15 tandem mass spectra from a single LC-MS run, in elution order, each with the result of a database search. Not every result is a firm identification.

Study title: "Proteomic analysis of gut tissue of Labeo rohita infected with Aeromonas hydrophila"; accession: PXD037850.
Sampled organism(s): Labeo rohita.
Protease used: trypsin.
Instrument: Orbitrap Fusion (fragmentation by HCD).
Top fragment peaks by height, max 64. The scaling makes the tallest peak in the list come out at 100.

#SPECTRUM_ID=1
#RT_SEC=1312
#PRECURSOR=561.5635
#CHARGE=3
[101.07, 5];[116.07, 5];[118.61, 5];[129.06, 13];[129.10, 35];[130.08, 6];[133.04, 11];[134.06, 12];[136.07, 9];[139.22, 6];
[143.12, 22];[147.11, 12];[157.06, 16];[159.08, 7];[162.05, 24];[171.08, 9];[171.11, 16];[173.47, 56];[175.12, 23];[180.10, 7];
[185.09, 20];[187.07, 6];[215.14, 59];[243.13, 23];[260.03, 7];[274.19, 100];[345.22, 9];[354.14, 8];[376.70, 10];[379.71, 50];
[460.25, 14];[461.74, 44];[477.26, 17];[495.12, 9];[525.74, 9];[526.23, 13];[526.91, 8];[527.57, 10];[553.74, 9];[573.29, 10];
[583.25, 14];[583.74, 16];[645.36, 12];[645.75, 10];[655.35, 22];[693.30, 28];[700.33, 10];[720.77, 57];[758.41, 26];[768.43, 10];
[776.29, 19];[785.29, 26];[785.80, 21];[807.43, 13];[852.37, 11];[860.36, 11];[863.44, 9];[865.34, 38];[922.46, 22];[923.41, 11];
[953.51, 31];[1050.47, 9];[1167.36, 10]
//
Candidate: IEC[+57.0215]DDK[+57.0215]GDGSC[+57.0215]DVR
Confidence: 55%
Not ruled out: IEC[+57.0215]DDKGD[+57.0215]GSC[+57.0215]DVR 10%; IEC[+57.0215]DD[+57.0215]KGDGSC[+57.0215]DVR 5%
Matched peaks, assuming the first:
175.12 → y1 +R
274.19 → y2 +V
693.30 → y6
865.34 → y8 +GD
1050.47 → y9 +K[+57.0215]
525.74 → y9²⁺
583.25 → y10²⁺ +D
720.77 → y12²⁺ +C[+57.0215]D
785.29 → y13²⁺ +E
243.13 → b2 +IE
776.29 → y13-H2O²⁺
215.14 → a2
133.04 → imm C(cam)

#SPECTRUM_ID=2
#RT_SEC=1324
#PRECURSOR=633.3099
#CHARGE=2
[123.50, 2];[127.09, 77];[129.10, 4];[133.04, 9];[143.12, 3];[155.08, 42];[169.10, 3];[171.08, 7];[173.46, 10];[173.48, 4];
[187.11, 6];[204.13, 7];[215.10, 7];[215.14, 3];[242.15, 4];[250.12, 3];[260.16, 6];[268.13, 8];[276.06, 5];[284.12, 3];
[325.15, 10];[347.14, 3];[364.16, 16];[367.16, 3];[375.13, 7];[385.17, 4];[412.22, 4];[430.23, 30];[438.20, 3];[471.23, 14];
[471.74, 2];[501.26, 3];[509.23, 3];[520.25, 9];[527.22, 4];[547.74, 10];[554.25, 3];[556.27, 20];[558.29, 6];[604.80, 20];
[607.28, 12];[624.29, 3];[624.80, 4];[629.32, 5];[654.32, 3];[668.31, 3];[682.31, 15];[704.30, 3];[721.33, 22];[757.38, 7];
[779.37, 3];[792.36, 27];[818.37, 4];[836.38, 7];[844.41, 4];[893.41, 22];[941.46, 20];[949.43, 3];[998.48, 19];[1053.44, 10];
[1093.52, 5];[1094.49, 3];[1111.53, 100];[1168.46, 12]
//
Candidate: GPP[+15.9949]GPSGAAGAP[+15.9949]GP[+15.9949]K
Confidence: 75%
Matched peaks:
260.16 → y2 +P[+15.9949]K
430.23 → y4 +P[+15.9949]G
501.26 → y5 +A
558.29 → y6 +G
629.32 → y7 +A
757.38 → y9 +GA
844.41 → y10 +S
941.46 → y11 +P
998.48 → y12 +G
1111.53 → y13 +P[+15.9949]
556.27 → y13²⁺
604.80 → y14²⁺ +P
155.08 → b2 +GP
268.13 → b3 +P[+15.9949]
325.15 → b4 +G
509.23 → b6 +PS
836.38 → b11
949.43 → b12 +P[+15.9949]
129.10 → y1-H2O
242.15 → y2-H2O
412.22 → y4-H2O
1093.52 → y13-H2O
1094.49 → y13-NH3
250.12 → b3-H2O
818.37 → b11-H2O
127.09 → a2
624.29 → p-H2O²⁺
624.80 → p-NH3²⁺
171.08 → internal P[+15.9949]G
284.12 → internal P[+15.9949]GP[+15.9949]

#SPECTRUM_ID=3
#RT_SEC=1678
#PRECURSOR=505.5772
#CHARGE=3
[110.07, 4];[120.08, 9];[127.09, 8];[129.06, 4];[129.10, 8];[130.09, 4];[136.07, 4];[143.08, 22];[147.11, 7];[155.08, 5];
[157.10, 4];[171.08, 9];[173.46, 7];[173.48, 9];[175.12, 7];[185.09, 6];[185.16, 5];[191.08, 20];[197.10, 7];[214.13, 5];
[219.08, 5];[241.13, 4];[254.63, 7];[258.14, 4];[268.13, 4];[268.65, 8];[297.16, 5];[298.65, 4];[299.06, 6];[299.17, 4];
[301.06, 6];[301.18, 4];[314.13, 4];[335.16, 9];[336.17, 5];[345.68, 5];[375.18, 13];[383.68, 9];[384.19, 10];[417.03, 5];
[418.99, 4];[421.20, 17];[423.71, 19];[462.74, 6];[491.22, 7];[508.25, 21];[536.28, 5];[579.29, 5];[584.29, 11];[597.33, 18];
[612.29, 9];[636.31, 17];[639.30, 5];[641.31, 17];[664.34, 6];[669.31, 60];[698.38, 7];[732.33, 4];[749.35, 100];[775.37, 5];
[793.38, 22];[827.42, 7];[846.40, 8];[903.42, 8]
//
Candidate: GRP[+15.9949]GPMGPP[+15.9949]GAP[+15.9949]GYR
Confidence: 70%
Matched peaks:
175.12 → y1 +R
508.25 → y4 +P[+15.9949]GY
254.63 → y4²⁺
579.29 → y5 +A
636.31 → y6 +G
749.35 → y7 +P[+15.9949]
375.18 → y7²⁺
846.40 → y8 +P
423.71 → y8²⁺
903.42 → y9 +G
214.13 → b2 +GR
384.19 → b4 +P[+15.9949]G
241.13 → b5²⁺ +P
612.29 → b6 +M
669.31 → b7 +G
335.16 → b7²⁺
383.68 → b8²⁺ +P
491.22 → y4-NH3
732.33 → y7-NH3
197.10 → b2-NH3
584.29 → a6
641.31 → a7
127.09 → internal GP-CO
129.06 → internal GA
143.08 → internal P[+15.9949]G-CO
155.08 → internal GP
157.10 → internal AP[+15.9949]-CO
171.08 → internal P[+15.9949]G
185.09 → internal AP[+15.9949]
268.13 → internal P[+15.9949]GP
136.07 → imm Y

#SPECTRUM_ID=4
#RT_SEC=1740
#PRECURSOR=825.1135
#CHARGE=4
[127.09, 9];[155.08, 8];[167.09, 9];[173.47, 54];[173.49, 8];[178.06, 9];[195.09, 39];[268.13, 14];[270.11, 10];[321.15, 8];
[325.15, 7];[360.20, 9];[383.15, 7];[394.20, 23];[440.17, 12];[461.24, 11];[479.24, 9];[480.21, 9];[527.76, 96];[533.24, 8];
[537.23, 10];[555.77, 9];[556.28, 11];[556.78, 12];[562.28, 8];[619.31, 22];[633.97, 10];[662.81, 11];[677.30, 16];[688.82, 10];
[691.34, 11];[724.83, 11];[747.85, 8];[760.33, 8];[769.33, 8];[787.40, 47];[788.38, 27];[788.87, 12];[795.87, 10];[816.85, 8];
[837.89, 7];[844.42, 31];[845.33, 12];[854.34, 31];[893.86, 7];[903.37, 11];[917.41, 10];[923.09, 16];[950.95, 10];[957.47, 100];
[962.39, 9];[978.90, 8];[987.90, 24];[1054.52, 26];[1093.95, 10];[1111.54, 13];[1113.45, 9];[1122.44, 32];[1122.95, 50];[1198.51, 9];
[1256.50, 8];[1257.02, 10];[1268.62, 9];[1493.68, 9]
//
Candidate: GHP[+15.9949]GPAGSP[+15.9949]GDKGDSGEDGPP[+15.9949]GPDGPP[+15.9949]GPAGTTGQR
Confidence: 35%
Matched peaks:
360.20 → y3 +GQR
461.24 → y4 +T
562.28 → y5 +T
619.31 → y6 +G
787.40 → y8 +PA
394.20 → y8²⁺
844.42 → y9 +G
957.47 → y10 +P[+15.9949]
479.24 → y10²⁺
1054.52 → y11 +P
527.76 → y11²⁺
1111.54 → y12 +G
556.28 → y12²⁺
1493.68 → y16
795.87 → y17²⁺ +P
195.09 → b2 +GH
533.24 → b6
677.30 → b8 +GS
962.39 → b11 +P[+15.9949]GD
854.34 → b19²⁺
987.90 → b22²⁺ +PP[+15.9949]G
1093.95 → b24²⁺ +PD
1122.44 → b25²⁺ +G
537.23 → b12-NH3²⁺
845.33 → b19-H2O²⁺
893.86 → b20-H2O²⁺
978.90 → b22-H2O²⁺
1113.45 → b25-H2O²⁺
167.09 → a2
127.09 → internal GP-CO
155.08 → internal GP
268.13 → internal P[+15.9949]GP
270.11 → internal DGP
325.15 → internal GPP[+15.9949]G
383.15 → internal DGPP[+15.9949]
440.17 → internal P[+15.9949]GPDG
480.21 → internal PP[+15.9949]GPD
556.78 → y12²⁺ 13C
1122.95 → b25²⁺ 13C

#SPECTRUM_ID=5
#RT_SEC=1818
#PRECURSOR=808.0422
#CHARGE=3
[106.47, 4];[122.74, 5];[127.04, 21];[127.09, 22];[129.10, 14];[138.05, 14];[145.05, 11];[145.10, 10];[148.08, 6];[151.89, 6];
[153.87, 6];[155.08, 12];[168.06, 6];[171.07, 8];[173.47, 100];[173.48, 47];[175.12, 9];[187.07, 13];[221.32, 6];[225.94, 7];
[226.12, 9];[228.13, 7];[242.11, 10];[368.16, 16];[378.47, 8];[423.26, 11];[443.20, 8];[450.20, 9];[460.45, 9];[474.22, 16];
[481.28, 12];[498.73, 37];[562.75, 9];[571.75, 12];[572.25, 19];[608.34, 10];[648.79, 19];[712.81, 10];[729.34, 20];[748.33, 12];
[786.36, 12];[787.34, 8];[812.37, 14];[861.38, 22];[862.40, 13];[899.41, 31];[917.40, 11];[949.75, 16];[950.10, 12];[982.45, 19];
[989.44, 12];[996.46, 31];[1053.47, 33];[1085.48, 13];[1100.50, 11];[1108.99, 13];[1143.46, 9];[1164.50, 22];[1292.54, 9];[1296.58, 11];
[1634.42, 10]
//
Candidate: GEAGAKGESGP[+15.9949]QGVQGPP[+15.9949]GPP[+15.9949]GEEGK
Confidence: 35%
Matched peaks:
729.34 → y7
786.36 → y8 +G
899.41 → y9 +P[+15.9949]
450.20 → y9²⁺
996.46 → y10 +P
498.73 → y10²⁺
1053.47 → y11 +G
187.07 → b2 +GE
787.34 → b9
1085.48 → b12 +GP[+15.9949]Q
571.75 → b13²⁺ +G
129.10 → y1-H2O
1164.50 → y12-NH3
917.40 → y19-H2O²⁺
368.16 → b5-H2O
562.75 → b13-H2O²⁺

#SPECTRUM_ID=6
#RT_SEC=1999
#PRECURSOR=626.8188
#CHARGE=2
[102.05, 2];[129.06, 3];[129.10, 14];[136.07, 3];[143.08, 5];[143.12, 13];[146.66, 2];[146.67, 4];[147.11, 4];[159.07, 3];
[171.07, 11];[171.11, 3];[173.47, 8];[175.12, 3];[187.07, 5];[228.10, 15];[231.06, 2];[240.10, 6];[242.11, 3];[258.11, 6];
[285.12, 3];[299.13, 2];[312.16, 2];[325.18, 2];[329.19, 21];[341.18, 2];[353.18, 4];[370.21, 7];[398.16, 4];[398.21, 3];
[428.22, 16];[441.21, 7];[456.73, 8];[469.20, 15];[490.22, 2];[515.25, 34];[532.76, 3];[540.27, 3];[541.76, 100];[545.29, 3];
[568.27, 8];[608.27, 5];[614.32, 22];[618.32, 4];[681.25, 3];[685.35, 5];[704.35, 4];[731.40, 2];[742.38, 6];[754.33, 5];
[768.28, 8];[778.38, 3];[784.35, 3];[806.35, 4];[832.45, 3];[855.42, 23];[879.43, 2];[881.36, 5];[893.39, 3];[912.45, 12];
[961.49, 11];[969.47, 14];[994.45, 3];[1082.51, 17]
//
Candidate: GLP[+15.9949]GGP[+15.9949]GAVGEPGR
Confidence: 90%
Modified residues: oxidation on P3 and oxidation on P6
Chemical formula: C52H85N17O19
Matched intensity: 74%
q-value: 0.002
Order taken from the database: G1-L2, G10-E11, P12-G13
Matched peaks:
175.12 → y1 +R
329.19 → y3 +PG
515.25 → y5 +GE
614.32 → y6 +V
685.35 → y7 +A
742.38 → y8 +G
855.42 → y9 +P[+15.9949]
428.22 → y9²⁺
912.45 → y10 +G
456.73 → y10²⁺
969.47 → y11 +G
1082.51 → y12 +P[+15.9949]
541.76 → y12²⁺
171.11 → b2 +GL
341.18 → b4 +P[+15.9949]G
568.27 → b7 +GP[+15.9949]G
312.16 → y3-NH3
441.21 → y4-NH3
532.76 → y12-H2O²⁺
143.12 → a2
540.27 → a7
129.06 → internal GA
143.08 → internal P[+15.9949]G-CO
159.07 → internal GE-CO
171.07 → internal P[+15.9949]G
187.07 → internal GE
228.10 → internal P[+15.9949]GG
242.11 → internal P[+15.9949]GA
285.12 → internal GGP[+15.9949]G
299.13 → internal GP[+15.9949]GA
398.16 → internal P[+15.9949]GGP[+15.9949]G
469.20 → internal P[+15.9949]GGP[+15.9949]GA
102.05 → imm E

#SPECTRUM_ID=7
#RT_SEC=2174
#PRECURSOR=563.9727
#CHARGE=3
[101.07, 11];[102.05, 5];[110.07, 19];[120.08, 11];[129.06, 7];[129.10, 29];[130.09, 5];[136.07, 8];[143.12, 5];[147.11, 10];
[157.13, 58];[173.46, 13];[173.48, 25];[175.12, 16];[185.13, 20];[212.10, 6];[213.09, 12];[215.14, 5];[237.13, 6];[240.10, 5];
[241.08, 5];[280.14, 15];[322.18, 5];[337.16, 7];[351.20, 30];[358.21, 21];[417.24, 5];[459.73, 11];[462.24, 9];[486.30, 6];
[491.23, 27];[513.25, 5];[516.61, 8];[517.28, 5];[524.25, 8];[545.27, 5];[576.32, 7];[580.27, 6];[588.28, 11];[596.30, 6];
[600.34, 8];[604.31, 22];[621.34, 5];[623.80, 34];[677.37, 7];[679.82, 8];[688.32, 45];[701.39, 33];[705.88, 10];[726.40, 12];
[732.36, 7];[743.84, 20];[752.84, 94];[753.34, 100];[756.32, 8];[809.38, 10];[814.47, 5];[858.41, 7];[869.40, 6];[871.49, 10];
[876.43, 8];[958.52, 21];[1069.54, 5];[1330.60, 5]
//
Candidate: [+43.0058]-VHGPGLQSGITNKPNK
Confidence: 85%
Modified residues: carbamylation on the N-terminus
Chemical formula: C72H120N24O23
Matched intensity: 35%
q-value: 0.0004
From protein: Filamin-A-like isoform X2 (ROHU_022969, A0A498MUQ8)
Protein positions: 1243-1258
Order taken from the database: P4-G5, P14-N15
Matched peaks:
147.11 → y1 +K
358.21 → y3 +PN
486.30 → y4 +K
600.34 → y5 +N
701.39 → y6 +T
351.20 → y6²⁺
814.47 → y7 +I
871.49 → y8 +G
958.52 → y9 +S
677.37 → y13²⁺
705.88 → y14²⁺ +G
516.61 → y15³⁺ +H
280.14 → b2 +[+43.0058]-VH
337.16 → b3 +G
491.23 → b5 +PG
604.31 → b6 +L
876.43 → b9 +QSG
129.10 → y1-H2O
130.09 → y1-NH3
1069.54 → y10-NH3
858.41 → b9-H2O
576.32 → a6
212.10 → internal GPG
101.07 → imm Q
110.07 → imm H

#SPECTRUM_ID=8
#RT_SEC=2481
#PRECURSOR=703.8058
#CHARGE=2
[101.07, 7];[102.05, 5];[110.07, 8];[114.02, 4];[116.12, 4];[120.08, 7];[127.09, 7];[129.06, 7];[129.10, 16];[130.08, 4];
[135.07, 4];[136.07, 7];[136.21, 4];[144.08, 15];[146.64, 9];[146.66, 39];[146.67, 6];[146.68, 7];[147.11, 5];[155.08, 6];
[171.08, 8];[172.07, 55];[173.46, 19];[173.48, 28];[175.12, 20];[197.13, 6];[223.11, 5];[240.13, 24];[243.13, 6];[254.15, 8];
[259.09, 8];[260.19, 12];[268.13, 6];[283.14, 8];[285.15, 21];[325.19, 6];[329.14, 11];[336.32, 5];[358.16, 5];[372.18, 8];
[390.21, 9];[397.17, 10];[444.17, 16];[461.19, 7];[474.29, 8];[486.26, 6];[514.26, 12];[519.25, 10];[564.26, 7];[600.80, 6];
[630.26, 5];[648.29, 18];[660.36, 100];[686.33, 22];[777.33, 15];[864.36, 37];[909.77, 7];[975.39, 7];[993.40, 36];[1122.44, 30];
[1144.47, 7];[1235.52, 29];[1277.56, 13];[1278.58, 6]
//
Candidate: [+43.0058]-QLEESEEESQR
Confidence: 90%
Modified residues: carbamylation on the N-terminus
Chemical formula: C54H87N17O27
Matched intensity: 39%
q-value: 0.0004
From protein: Myosin-11-like isoform X1 (ROHU_015601, A0A498NNZ3)
Protein positions: 1726-1736
Order taken from the database: S9-Q10
Matched peaks:
175.12 → y1 +R
390.21 → y3 +SQ
519.25 → y4 +E
648.29 → y5 +E
777.33 → y6 +E
864.36 → y7 +S
993.40 → y8 +E
1122.44 → y9 +E
1235.52 → y10 +L
172.07 → b1 +[+43.0058]-Q
285.15 → b2 +L
630.26 → b5 +EES
975.39 → y8-H2O
268.13 → b2-NH3
397.17 → b3-NH3
144.08 → a1
101.07 → imm Q
102.05 → imm E

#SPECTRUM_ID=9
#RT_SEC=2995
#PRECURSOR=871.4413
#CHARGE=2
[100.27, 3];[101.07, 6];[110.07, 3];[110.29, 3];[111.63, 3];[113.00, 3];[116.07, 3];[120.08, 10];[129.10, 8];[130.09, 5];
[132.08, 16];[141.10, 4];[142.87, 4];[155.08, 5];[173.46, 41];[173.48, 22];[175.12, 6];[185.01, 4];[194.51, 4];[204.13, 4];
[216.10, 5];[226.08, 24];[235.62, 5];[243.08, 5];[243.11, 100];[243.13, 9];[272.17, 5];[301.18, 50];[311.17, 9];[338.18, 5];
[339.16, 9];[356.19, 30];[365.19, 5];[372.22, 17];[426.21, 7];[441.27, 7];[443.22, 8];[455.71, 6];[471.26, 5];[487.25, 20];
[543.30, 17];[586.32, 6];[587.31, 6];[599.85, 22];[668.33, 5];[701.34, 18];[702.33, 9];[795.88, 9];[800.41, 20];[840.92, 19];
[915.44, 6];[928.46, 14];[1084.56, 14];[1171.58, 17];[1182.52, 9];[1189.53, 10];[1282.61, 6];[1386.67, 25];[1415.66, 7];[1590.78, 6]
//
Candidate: no confident match

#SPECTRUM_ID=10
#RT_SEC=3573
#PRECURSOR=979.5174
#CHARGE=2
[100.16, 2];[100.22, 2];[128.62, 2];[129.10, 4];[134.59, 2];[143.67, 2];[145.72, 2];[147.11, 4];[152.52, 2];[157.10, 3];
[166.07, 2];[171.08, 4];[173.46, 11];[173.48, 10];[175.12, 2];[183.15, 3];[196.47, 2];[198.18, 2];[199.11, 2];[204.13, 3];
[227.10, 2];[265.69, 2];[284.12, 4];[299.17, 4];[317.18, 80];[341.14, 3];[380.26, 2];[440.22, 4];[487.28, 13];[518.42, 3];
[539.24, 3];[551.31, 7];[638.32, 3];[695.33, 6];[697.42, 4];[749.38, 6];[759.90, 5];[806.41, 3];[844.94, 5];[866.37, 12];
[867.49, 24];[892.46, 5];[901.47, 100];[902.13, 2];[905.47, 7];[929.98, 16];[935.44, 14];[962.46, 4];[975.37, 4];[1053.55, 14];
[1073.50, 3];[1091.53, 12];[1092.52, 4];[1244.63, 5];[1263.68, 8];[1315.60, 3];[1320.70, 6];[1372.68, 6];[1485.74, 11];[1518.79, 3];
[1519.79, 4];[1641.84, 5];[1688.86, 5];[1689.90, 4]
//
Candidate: VGP[+15.9949]P[+15.9949]GPTGPIGEP[+15.9949]GPIGLP[+15.9949]GK
Confidence: 75%
Matched peaks:
147.11 → y1 +K
204.13 → y2 +G
317.18 → y3 +P[+15.9949]
487.28 → y5 +GL
697.42 → y7 +PI
867.49 → y9 +P[+15.9949]G
1053.55 → y11 +GE
1263.68 → y13 +PI
1320.70 → y14 +G
1518.79 → y16 +PT
759.90 → y16²⁺
1688.86 → y18 +P[+15.9949]G
844.94 → y18²⁺
901.47 → y19²⁺ +P[+15.9949]
929.98 → y20²⁺ +G
157.10 → b2 +VG
440.22 → b5 +P[+15.9949]P[+15.9949]G
638.32 → b7 +PT
695.33 → b8 +G
905.47 → b10 +PI
1091.53 → b12 +GE
1641.84 → b18
299.17 → y3-H2O
892.46 → y19-H2O²⁺
1073.50 → b12-H2O
129.10 → a2
171.08 → internal GP[+15.9949]
199.11 → internal PT
284.12 → internal GP[+15.9949]P[+15.9949]
341.14 → internal GP[+15.9949]P[+15.9949]G
539.24 → internal P[+15.9949]P[+15.9949]GPTG
551.31 → internal P[+15.9949]GPIGL
1519.79 → y16 13C

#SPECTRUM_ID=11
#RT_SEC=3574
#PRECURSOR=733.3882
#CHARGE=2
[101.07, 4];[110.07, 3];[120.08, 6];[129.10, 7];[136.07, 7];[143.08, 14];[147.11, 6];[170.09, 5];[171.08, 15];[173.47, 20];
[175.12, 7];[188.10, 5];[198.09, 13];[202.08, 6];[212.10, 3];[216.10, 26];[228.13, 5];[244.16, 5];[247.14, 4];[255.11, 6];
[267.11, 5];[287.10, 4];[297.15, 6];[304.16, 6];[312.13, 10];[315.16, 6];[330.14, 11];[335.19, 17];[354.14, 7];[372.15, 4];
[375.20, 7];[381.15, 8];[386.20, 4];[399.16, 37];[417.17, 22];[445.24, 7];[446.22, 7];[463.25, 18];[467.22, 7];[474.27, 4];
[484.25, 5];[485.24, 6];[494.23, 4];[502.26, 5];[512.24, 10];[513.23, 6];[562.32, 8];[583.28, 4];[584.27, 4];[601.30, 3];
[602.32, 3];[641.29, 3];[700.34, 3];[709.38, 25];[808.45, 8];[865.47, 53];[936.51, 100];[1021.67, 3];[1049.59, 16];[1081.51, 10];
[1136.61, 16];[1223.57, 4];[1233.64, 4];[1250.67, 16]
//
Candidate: [+57.0215]-GTNSIAGVFVQSTK
Confidence: 55%
Matched peaks:
147.11 → y1 +K
335.19 → y3 +ST
463.25 → y4 +Q
562.32 → y5 +V
709.38 → y6 +F
808.45 → y7 +V
865.47 → y8 +G
936.51 → y9 +A
1049.59 → y10 +I
1136.61 → y11 +S
1250.67 → y12 +N
216.10 → b2 +[+57.0215]-GT
330.14 → b3 +N
417.17 → b4 +S
129.10 → y1-H2O
445.24 → y4-H2O
446.22 → y4-NH3
1233.64 → y12-NH3
198.09 → b2-H2O
312.13 → b3-H2O
399.16 → b4-H2O
512.24 → b5-H2O
583.28 → b6-H2O
641.29 → b7-NH3
188.10 → a2
202.08 → internal NS
228.13 → internal VQ
247.14 → internal VF
297.15 → internal NSI-H2O
304.16 → internal GVF
315.16 → internal NSI
375.20 → internal FVQ
386.20 → internal NSIA
474.27 → internal VFVQ
101.07 → imm Q
120.08 → imm F

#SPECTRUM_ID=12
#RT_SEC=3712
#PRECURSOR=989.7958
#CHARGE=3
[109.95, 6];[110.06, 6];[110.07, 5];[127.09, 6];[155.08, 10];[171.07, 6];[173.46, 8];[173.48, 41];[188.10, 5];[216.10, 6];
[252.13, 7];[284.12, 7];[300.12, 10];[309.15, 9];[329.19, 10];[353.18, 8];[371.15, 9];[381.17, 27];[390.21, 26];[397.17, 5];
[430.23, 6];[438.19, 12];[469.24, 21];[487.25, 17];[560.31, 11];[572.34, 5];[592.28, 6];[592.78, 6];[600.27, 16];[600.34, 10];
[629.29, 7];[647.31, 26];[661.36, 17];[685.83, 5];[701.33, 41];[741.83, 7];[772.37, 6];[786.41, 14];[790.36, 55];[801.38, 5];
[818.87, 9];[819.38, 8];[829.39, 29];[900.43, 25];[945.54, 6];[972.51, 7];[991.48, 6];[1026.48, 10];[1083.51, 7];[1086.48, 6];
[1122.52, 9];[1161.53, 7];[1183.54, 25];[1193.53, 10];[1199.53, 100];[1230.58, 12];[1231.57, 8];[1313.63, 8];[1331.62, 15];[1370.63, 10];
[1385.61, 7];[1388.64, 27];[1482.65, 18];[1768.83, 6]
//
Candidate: GPPGPPGSPGPQGFTGPPGEP[+15.9949]GEAGAP[+15.9949]GAMGPR
Confidence: 60%
Not ruled out: GPPGPPGSPGPQGFTGPPGEP[+15.9949]GEAGAPGAM[+15.9949]GPR 10%
Matched peaks, assuming the first:
329.19 → y3 +GPR
701.33 → y7
772.37 → y8 +A
829.39 → y9 +G
900.43 → y10 +A
1086.48 → y12 +GE
1199.53 → y13 +P[+15.9949]
600.27 → y13²⁺
1385.61 → y15 +GE
1482.65 → y16 +P
741.83 → y16²⁺
790.36 → y17²⁺ +P
818.87 → y18²⁺ +G
155.08 → b2 +GP
252.13 → b3 +P
309.15 → b4 +G
647.31 → b8
801.38 → b10 +PG
1026.48 → b12 +PQ
1083.51 → b13 +G
1230.58 → b14 +F
1331.62 → b15 +T
1388.64 → b16 +G
1768.83 → b20
629.29 → b8-H2O
1313.63 → b15-H2O
1370.63 → b16-H2O
127.09 → a2
171.07 → internal P[+15.9949]G
284.12 → internal PGE
300.12 → internal GEP[+15.9949]
353.18 → internal TGPP
371.15 → internal P[+15.9949]GEA
381.17 → internal PPGE
397.17 → internal PGEP[+15.9949]

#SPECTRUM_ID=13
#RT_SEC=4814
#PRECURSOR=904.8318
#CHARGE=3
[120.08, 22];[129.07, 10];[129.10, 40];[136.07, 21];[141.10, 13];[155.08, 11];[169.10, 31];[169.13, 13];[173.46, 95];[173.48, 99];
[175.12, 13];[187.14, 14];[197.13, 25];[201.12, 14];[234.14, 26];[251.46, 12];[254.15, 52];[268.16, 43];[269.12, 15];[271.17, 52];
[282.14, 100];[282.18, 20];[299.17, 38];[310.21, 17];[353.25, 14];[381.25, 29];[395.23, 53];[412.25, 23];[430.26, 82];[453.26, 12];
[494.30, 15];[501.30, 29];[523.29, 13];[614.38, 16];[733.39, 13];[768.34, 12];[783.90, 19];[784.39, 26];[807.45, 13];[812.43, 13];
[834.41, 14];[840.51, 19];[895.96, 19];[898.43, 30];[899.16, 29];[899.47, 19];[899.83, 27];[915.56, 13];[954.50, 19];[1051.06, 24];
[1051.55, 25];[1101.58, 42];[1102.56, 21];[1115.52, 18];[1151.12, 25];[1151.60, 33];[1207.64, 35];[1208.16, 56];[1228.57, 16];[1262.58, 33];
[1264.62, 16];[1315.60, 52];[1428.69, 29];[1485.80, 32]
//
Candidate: unknown

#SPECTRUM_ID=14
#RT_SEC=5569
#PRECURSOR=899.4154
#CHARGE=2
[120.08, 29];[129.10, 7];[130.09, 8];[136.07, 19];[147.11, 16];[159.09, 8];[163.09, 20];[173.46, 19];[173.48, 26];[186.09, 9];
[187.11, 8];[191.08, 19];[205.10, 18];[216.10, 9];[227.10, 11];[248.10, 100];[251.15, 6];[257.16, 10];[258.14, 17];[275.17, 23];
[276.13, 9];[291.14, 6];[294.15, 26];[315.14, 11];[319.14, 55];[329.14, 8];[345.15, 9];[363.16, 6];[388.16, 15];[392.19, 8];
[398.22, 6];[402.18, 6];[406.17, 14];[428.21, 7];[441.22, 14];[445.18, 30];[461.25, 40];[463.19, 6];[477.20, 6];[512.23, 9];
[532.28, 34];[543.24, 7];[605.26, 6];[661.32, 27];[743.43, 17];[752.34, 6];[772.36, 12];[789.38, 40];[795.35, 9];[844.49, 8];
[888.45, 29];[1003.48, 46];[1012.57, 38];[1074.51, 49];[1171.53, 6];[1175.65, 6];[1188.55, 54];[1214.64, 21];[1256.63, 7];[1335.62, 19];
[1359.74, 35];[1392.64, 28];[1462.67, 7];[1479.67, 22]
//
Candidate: [+43.0058]-FGASGFNADVQEAWQK
Confidence: 85%
Modified residues: carbamylation on the N-terminus
Chemical formula: C80H112N22O26
Matched intensity: 70%
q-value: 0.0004
From protein: Hemoglobin subunit beta-like protein (ROHU_017594, A0A498MT06)
Protein positions: 119-134
Order taken from the database: none
Matched peaks:
147.11 → y1 +K
275.17 → y2 +Q
461.25 → y3 +W
532.28 → y4 +A
661.32 → y5 +E
789.38 → y6 +Q
888.45 → y7 +V
1003.48 → y8 +D
1074.51 → y9 +A
1188.55 → y10 +N
1335.62 → y11 +F
1392.64 → y12 +G
1479.67 → y13 +S
191.08 → b1 +[+43.0058]-F
248.10 → b2 +G
319.14 → b3 +A
406.17 → b4 +S
463.19 → b5 +G
129.10 → y1-H2O
130.09 → y1-NH3
257.16 → y2-H2O
258.14 → y2-NH3
772.36 → y6-NH3
1171.53 → y10-NH3
388.16 → b4-H2O
445.18 → b5-H2O
163.09 → a1
291.14 → a3
186.09 → internal NA
205.10 → internal GF
216.10 → internal GAS
329.14 → internal QEA
363.16 → internal ASGF
428.21 → internal VQEA
120.08 → imm F
159.09 → imm W

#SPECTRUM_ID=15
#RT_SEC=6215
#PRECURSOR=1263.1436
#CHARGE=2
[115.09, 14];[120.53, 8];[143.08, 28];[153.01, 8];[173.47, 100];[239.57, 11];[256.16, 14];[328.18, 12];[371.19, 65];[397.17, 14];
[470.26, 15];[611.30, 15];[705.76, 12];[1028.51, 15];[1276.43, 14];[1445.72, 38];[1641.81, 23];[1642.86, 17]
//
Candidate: [+43.0058]-VLDVPESTPVPYAIYQFTSVEK
Confidence: 40%
Matched peaks:
1445.72 → y12
1028.51 → y18²⁺
143.08 → b1 +[+43.0058]-V
256.16 → b2 +L
371.19 → b3 +D
470.26 → b4 +V
115.09 → a1
328.18 → internal LDV
611.30 → internal PESTPV